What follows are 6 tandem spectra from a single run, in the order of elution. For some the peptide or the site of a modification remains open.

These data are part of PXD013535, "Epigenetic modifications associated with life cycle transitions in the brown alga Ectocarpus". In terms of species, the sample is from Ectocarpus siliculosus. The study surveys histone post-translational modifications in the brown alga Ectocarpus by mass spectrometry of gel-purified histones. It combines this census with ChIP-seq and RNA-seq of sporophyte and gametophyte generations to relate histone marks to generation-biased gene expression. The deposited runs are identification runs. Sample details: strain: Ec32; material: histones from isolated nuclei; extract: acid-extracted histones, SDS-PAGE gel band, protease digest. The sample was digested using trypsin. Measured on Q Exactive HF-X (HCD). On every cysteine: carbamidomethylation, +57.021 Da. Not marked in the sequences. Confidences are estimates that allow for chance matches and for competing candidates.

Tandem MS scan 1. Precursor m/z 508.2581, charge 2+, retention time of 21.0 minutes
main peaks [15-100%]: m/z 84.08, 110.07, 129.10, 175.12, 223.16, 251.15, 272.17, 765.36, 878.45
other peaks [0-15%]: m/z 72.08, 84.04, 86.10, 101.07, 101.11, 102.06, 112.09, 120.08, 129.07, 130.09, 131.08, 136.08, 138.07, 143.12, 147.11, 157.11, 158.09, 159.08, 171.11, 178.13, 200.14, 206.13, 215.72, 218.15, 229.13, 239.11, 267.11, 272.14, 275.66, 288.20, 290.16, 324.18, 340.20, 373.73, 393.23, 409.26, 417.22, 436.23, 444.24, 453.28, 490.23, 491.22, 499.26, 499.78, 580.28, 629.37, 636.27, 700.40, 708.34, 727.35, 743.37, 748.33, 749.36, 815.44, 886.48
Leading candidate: HLGQYGAGGR
Confidence in the match: very high, 99%
Theoretical neutral mass: 1014.4995 Da
Precursor error: +2.1 ppm
Source protein: NADH dehydrogenase (Ubiquinone) (NDA, D7FUY2)
Annotation:
- immonium H, 110.07
- y8+, 765.36
- a2+, 223.16
- b2+, 251.15
- y1+, 175.12
- y9+, 878.45
- immonium L/I, 86.10
- y6+, 580.28
- y1-NH3+, 158.09
- y5+, 417.22
- immonium Y, 136.08
- immonium R-NH3, 112.09
- b3-H2O+, 290.16
- y7+, 708.34
- y1-H2O+, 157.11
- int. LG-CO, 143.12
- immonium Q, 101.07
- int. LG, 171.11
- immonium Q-NH3, 84.04
- b7+, 727.35
- int. GA, 129.07
- y8-NH3+, 748.33
- y3-NH3+, 272.14
- b4+, 436.23

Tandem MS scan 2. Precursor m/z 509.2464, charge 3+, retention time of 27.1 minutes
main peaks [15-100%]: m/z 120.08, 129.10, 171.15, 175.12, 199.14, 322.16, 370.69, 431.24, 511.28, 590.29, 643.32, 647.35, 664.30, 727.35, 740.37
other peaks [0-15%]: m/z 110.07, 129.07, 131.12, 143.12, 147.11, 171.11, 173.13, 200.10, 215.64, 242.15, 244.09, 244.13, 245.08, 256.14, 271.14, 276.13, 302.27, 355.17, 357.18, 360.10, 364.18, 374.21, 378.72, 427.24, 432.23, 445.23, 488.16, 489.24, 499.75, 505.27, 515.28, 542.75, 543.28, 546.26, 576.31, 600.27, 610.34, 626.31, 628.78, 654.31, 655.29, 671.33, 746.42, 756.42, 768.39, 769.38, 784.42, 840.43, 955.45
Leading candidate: VVAGDEDIHTANER
Confidence in the match: very high, 99%
Theoretical neutral mass: 1524.7168 Da
Precursor error: +0.3 ppm
Source protein: Argininosuccinate lyase (ASL, D8LTB1)
Annotation:
- a2+, 171.15
- y12++, 664.30
- y6+, 727.35
- y5+, 590.29
- b2+, 199.14
- y1+, 175.12
- y11++, 628.78
- y12-H2O++, 655.29
- y4+, 489.24
- immonium H, 110.07
- y6++, 364.18
- y6-H2O++, 355.17
- int. AGD, 244.09
- y7+, 840.43
- y8+, 955.45
- y10++, 600.27
- y9++, 542.75
- int. DED, 360.10

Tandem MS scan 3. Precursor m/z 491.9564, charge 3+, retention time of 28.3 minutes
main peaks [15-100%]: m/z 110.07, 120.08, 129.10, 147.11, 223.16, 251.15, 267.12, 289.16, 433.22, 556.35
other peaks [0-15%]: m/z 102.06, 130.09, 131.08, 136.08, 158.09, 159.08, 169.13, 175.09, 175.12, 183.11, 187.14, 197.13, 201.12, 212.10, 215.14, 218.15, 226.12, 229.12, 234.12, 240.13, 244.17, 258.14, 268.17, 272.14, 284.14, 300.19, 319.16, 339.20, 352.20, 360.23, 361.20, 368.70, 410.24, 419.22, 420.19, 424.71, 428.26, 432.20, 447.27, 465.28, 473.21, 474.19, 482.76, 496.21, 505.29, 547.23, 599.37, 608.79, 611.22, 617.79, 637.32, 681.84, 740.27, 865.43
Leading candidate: HITLPNNKPVAAAK
Confidence in the match: very high, 99%
Theoretical neutral mass: 1472.8463 Da
Precursor error: +0.7 ppm
Source protein: RNA-binding protein (Esi_0040_0126, D7G0F3)
Annotation:
- y1-H2O+, 129.10
- immonium H, 110.07
- y6+, 556.35
- a2+, 223.16
- y1+, 147.11
- b2+, 251.15
- y1-NH3+, 130.09
- y10++, 505.29
- b4+, 465.28
- y2-NH3+, 201.12
- b4-H2O+, 447.27
- y2+, 218.15
- y4+, 360.23
- int. PVAA, 339.20
- b3+, 352.20
- int. PVA, 268.17
- int. PVAAA, 410.24

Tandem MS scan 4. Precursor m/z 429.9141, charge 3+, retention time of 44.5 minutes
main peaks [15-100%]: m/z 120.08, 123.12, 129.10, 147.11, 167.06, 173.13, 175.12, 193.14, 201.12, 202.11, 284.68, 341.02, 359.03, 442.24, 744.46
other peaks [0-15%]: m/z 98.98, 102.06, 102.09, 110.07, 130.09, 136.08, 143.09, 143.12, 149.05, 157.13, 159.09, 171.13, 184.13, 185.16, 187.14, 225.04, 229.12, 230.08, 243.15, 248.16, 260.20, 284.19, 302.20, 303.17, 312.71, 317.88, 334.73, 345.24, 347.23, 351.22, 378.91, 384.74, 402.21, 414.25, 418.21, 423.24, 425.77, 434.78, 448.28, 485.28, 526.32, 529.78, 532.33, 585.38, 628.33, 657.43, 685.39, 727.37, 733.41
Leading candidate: GRVEIGDITVTK
Confidence in the match: high, 90%
Theoretical neutral mass: 1286.7194 Da
Precursor error: +0.8 ppm
Source protein: RNA-binding S4 (Esi_0105_0059, D7FH66)
Annotation:
- b4+, 442.24
- y1-H2O+, 129.10
- y1+, 147.11
- y2+, 248.16
- b7+, 727.37
- y4+, 448.28
- y1-NH3+, 130.09
- a4+, 414.25
- y7+, 733.41
- y3+, 347.23
- immonium E, 102.06

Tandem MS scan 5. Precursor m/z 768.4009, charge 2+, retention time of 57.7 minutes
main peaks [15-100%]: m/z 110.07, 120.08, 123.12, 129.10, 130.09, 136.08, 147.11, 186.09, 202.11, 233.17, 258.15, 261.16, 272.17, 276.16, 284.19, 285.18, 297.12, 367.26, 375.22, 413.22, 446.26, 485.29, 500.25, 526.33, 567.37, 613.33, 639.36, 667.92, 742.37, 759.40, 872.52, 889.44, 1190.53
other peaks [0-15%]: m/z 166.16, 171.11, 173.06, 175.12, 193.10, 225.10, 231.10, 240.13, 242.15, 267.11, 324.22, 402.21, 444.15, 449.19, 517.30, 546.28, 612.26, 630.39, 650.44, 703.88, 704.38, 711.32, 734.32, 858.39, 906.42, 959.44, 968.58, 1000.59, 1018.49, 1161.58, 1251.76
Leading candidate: EEGGYKEIIAAVEK
Confidence in the match: very high, 99%
Theoretical neutral mass: 1534.7879 Da
Precursor error: -0.4 ppm
Source protein: Glutamine synthetase (Esi_0188_0005, D7FPA7)
Annotation:
- immonium Y, 136.08
- y1-H2O+, 129.10
- y2+, 276.16
- y1+, 147.11
- precursor-H2O++, 759.40
- y2-H2O+, 258.15
- y1-NH3+, 130.09
- y12++, 639.36
- y3+, 375.22
- y4+, 446.26
- y8+, 872.52
- y5+, 517.30
- b11+, 1161.58
- a2+, 231.10
- y6+, 630.39
- y13++ iso1, 704.38
- b8+, 906.42
- y13++, 703.88
- y9+, 1000.59
- int. AAV, 242.15

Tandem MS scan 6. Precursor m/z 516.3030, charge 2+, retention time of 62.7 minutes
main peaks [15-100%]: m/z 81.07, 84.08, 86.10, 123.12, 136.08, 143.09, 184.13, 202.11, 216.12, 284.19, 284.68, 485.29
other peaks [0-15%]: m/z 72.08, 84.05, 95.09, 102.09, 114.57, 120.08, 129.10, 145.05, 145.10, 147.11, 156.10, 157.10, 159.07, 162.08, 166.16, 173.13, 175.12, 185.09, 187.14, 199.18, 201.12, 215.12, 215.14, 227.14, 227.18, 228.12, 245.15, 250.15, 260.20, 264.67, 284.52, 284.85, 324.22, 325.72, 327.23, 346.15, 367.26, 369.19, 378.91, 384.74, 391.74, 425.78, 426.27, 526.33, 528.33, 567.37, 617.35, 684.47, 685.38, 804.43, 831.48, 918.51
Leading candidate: ISTLIDELK
Confidence in the match: moderate, 70%
Lower-ranked matches: LSIETEVIK - very low, 15%
More than one sequence is compatible with the scan.
Annotation (top candidate):
- immonium L/I, 86.10
- immonium K-NH3, 84.08
- a2+, 173.13
- y1-H2O+, 129.10
- b2+, 201.12
- y1+, 147.11
- y8+, 918.51
- y5+, 617.35
- immonium E-H2O, 84.05
- y2+, 260.20
- y7+, 831.48